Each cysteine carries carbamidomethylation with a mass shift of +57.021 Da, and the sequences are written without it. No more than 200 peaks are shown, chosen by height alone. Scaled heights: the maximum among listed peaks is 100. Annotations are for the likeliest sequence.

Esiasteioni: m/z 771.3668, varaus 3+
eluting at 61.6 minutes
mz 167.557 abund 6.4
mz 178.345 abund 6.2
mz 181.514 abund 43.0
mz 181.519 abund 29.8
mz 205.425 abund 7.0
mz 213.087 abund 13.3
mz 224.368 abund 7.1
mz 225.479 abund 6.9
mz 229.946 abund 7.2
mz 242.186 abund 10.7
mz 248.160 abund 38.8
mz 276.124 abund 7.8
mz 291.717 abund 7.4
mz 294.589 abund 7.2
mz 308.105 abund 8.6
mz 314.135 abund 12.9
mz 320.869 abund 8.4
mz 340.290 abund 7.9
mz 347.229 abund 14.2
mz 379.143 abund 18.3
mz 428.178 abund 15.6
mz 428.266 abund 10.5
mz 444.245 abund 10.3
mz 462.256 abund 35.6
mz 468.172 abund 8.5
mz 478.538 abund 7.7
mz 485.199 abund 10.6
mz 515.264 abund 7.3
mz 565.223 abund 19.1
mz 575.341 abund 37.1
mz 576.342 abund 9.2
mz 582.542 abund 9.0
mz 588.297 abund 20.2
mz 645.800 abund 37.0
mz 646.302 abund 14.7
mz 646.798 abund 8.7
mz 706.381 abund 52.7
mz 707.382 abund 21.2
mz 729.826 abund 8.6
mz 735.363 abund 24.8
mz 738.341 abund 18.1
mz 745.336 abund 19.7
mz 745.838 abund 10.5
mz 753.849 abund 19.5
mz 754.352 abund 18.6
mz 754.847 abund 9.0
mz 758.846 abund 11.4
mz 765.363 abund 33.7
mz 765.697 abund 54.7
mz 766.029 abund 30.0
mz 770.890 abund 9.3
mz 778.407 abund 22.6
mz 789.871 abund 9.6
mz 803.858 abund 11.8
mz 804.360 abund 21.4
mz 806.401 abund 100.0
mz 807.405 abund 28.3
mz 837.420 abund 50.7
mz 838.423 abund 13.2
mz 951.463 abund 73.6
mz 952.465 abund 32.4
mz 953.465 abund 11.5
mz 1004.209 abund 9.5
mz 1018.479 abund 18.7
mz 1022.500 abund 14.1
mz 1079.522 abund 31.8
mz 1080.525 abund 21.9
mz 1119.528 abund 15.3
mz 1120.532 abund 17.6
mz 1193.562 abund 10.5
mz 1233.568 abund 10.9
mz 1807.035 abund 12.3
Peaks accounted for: 248.160 (y_2), 347.229 (y_3), 462.256 (y_4), 575.341 (y_5), 706.381 (y_6), 837.420 (y_7), 951.463 (y_8), 1022.500 (y_9), 1079.522 (y_10), 1193.562 (y_11), 753.849 (y_14(2+)), 242.186 (b_2), 428.266 (b_3), 588.297 (b_4), 735.363 (b_5), 806.401 (b_6), 1018.479 (b_8), 1119.528 (b_9), 1233.568 (b_10), 645.800 (b_11(2+)), 738.341 (b_13(2+)), 803.858 (b_14(2+)), 444.245 (y_4-H2O), 745.336 (y_14-NH3(2+)), 729.826 (b_13-NH3(2+)), 778.407 (a_6), 765.363 (parent-H2O(3+)), 765.697 (parent-NH3(3+)), 213.087 (int(PD)), 308.105 (int(CF)), 314.135 (int(PDT)), 379.143 (int(CFA)), 428.178 (int(PDTN)), 485.199 (int(PDTNG)), 565.223 (int(WCFA)), 576.342 (y_5 isotope), 646.302 (b_11(2+) isotope), 646.798 (b_11(2+) 2nd isotope), 707.382 (y_6 isotope), 745.838 (y_14-NH3(2+) isotope), 754.352 (y_14(2+) isotope), 754.847 (y_14(2+) 2nd isotope), 766.029 (parent-NH3(3+) isotope), 804.360 (b_14(2+) isotope), 807.405 (b_6 isotope), 838.423 (y_7 isotope), 952.465 (y_8 isotope), 953.465 (y_8 2nd isotope), 1080.525 (y_10 isotope), 1120.532 (b_9 isotope)
Shortlist:
* KIWCFAPDTNGANMMIDVTK	0.99
Monoisotopic mass: 2311.0799 Da
Explained intensity: 83%
Backbone bonds with an ion: 16 of 19
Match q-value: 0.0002
Protein match: Elongation factor Tu, chloroplastic (CHLRE_12g516200v5, A8JHX9)
Position in protein: 635-654
Taxon: Chlamydomonas reinhardtii
Precursor neutral mass: 2311.079 Da

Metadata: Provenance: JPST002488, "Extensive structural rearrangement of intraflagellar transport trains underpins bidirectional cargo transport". The sample was obtained from Chlamydomonas reinhardtii. Sample details: strain: CC-4422 (dhc1b-3, mt+); genotype: dhc1b-3 temperature-sensitive dynein-2 heavy chain mutant; material: cilia; treatment: 34 °C for 10 hours, in situ DSSO cross-linking; medium: Tris-acetate-phosphate (TAP); extract: DSSO cross-linked peptides, size exclusion chromatography fraction; fraction: SEC C4. Protein cleavage by trypsin. Spectra from Orbitrap Eclipse.